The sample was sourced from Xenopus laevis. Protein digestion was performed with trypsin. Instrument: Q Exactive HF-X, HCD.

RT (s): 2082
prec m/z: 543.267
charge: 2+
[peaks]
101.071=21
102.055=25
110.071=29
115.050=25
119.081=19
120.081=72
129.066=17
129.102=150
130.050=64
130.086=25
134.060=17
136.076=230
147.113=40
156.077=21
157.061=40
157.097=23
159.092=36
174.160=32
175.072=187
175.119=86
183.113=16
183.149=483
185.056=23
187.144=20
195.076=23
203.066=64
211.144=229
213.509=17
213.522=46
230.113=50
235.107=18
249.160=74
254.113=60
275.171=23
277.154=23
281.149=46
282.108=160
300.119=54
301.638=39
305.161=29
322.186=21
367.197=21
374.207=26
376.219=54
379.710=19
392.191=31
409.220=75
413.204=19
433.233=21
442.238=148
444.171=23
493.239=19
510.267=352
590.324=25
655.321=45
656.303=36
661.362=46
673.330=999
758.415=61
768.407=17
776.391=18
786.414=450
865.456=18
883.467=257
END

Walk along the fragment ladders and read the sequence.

The precursor, m/z 543.267 with charge state 2+, has neutral mass 1084.519 Da.

Series: y; read from: C-terminus; start: water plus a proton (19.018):
y1 175.119: +156.101 = R
y2 322.186: +147.067 = F
y3 409.220: +87.034 = S
y4 510.267: +101.047 = T
y5 673.330: +163.063 = Y
y6 786.414: +113.084 = L/I
y7 883.467: +97.053 = P
Remainder from the last y ion to MH+: 202.06 = a gap that fits A + M, or D + S (order open)

b ladder (N-terminus first), start = proton (1.007):
b2 203.066: +202.059 = a gap that fits A + M, or D + S (order open)
b3 300.119: +97.053 = P
b4 413.204: +113.085 = L/I

Putting the steps together: {202.059}PLYTSFR. This is not a full sequence. I and L are not distinguished.

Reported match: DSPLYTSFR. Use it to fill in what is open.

DS accounts for the 202.059 gap (calc. 202.059).
Its calculated mass is 1084.519 Da, and the precursor gives 1084.519.

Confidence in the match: 99%
Peak labels:
- 120.081: imm F
- 136.076: imm Y
- 175.072: a2
- 175.119: y1
- 183.149: PL-CO internal
- 185.056: b2-H2O
- 203.066: b2
- 211.144: PL internal
- 235.107: SF internal
- 249.160: LY-CO internal
- 277.154: LY internal
- 282.108: b3-H2O
- 300.119: b3
- 305.161: y2-NH3
- 322.186: y2
- 374.207: PLY internal
- 392.191: y3-NH3
- 409.220: y3
- 413.204: b4
- 433.233: y7-H2O(2+)
- 442.238: y7(2+)
- 493.239: y4-NH3
- 510.267: y4
- 655.321: y5-H2O
- 656.303: y5-NH3
- 673.330: y5
- 768.407: y6-H2O
- 786.414: y6
- 865.456: y7-H2O
- 883.467: y7